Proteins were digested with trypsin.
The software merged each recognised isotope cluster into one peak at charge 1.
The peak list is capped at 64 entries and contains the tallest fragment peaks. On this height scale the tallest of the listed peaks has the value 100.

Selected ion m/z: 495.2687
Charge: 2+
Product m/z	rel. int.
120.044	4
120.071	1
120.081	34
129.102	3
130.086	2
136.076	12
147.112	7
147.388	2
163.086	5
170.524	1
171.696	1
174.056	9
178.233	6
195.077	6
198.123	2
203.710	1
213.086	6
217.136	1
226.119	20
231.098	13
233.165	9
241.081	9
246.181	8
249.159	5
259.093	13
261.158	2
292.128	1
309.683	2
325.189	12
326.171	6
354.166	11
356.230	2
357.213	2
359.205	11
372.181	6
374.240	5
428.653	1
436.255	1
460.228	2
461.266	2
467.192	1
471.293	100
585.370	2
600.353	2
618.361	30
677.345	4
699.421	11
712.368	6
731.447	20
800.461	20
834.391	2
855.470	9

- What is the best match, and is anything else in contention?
  EELFPQVK 0.99

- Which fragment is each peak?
  F immonium = 120.08, y1-18 = 129.10, y1-17 = 130.09, y1 = 147.11, PQ-28 internal = 198.12, PQ internal = 226.12, a2 = 231.10, LF-28 internal = 233.17, b2-18 = 241.08, y2 = 246.18, b2 = 259.09, LF internal = 261.16, y5(2+) = 309.68, PQV internal = 325.19, b3-18 = 354.17, y3-18 = 356.23, y3-17 = 357.21, b3 = 372.18, y3 = 374.24, y4 = 471.29, y5 = 618.36, y6 = 731.45

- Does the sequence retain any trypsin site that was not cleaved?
  There are none.

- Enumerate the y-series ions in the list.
  y1, y2, y3, y4, y5 and y6.

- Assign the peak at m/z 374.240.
  Ion: y3. m/z: 374.240. Corresponds to the last 3 residues (QVK), charge 1+.